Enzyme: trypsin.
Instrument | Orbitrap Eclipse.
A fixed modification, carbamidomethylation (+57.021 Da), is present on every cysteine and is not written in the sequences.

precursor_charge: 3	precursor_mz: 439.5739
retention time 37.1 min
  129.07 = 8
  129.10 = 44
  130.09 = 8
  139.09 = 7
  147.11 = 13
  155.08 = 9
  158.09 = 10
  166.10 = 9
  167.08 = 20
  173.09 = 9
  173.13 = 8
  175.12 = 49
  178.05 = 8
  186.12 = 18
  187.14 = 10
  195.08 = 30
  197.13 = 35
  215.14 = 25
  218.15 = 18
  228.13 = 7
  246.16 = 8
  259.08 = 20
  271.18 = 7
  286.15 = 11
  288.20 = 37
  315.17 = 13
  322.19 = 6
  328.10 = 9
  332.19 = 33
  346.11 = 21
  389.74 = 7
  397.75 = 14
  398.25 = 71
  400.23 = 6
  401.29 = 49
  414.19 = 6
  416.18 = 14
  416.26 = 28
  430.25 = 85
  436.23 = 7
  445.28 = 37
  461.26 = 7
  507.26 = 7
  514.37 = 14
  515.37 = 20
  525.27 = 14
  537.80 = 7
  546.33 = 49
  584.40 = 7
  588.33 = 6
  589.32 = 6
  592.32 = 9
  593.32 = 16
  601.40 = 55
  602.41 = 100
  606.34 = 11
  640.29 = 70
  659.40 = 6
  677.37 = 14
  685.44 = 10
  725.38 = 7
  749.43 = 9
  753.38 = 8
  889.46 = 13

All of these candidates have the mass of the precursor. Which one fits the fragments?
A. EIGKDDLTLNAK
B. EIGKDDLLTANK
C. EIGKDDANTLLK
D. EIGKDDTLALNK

The answer is A, EIGKDDLTLNAK. For the b and y ions, the match counts are 8 for A, 6 for B, 5 for C and 5 for D.

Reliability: 99%
Labelled peaks:
y1-18 129.10
y1-17 130.09
y1 147.11
a2 215.14
y2 218.15
y3-17 315.17
y3 332.19
int(GKDD) 416.18
y8-18^2 436.23
y4 445.28
b5-18 525.27
y10^2 537.80
y5 546.33
b6-18 640.29
y6 659.40
b7-18 753.38
y8 889.46